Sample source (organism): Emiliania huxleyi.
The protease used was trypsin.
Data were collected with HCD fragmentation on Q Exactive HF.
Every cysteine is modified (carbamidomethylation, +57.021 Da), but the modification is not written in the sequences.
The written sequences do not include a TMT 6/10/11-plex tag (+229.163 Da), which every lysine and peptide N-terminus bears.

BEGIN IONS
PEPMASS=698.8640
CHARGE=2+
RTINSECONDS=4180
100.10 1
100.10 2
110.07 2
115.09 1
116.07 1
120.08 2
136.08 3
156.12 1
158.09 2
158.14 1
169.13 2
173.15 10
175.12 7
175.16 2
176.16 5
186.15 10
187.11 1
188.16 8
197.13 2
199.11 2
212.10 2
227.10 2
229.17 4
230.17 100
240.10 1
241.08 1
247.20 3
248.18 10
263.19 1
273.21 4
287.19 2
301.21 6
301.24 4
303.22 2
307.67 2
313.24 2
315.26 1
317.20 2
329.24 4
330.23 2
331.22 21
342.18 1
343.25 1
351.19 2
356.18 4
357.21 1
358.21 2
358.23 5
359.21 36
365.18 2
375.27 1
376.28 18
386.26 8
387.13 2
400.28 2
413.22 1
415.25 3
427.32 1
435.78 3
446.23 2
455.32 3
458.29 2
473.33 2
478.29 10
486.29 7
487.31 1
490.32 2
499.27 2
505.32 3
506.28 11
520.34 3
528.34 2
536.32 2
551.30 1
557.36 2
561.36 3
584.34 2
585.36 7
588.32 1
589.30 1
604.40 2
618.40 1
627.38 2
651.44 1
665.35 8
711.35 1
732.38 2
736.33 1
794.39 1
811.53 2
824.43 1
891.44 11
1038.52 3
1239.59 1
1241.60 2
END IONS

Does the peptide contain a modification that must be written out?
No.

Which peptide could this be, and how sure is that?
{"EFPECEK": "firm, 99%"}

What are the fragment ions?
  120.08 immonium F
  230.17 cleaved tag
  331.22 a1
  359.21 b1
  376.28 y1
  387.13 int(PEC)
  446.23 y5 2+
  478.29 a2
  487.31 y2-H2O
  505.32 y2
  506.28 b2
  665.35 y3
  732.38 b4
  794.39 y4
  891.44 y5
  1038.52 y6

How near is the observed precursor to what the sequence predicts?
From the calculated m/z, 698.8628, an error of +1.8 ppm follows.

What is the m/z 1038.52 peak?
The identity of the m/z 1038.52 peak is y6: the last 6 residues (FPECEK), charge 1+.